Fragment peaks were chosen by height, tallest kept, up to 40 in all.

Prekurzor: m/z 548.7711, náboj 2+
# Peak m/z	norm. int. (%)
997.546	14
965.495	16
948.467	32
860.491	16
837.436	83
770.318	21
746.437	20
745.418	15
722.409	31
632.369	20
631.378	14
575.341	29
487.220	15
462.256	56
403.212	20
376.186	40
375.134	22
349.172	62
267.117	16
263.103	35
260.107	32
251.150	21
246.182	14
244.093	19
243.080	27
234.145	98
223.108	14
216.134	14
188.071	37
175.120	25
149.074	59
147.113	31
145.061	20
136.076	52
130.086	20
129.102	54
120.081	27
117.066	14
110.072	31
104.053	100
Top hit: MQDFIIDSK [confident]
Monoisotopic mass: 1095.5270 Da; Precursor mass error: +0.5 ppm; Share of listed intensity explained: 64%; Bond coverage: 8 of 8; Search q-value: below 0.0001; Neutral mass: 1095.528 Da; Order not fixed by the main ion series: none
Matched peaks: 147.113 (y1+), 234.145 (y2+), 349.172 (y3+), 462.256 (y4+), 575.341 (y5+), 722.409 (y6+), 837.436 (y7+), 965.495 (y8+), 260.107 (b2+), 375.134 (b3+), 129.102 (y1-H2O+), 130.086 (y1-NH3+), 216.134 (y2-H2O+), 948.467 (y8-NH3+), 243.080 (b2-NH3+), 244.093 (int QD), 263.103 (int DF), 376.186 (int DFI), 104.053 (imm. M), 120.081 (imm. F)

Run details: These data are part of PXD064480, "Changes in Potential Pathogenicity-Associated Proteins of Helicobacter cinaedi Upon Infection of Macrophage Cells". Source organism: Helicobacter cinaedi CCUG 18818 = ATCC BAA-847. The sample: strain: ATCC BAA-847. Proteins were digested with trypsin. Instrument used: Q Exactive HF.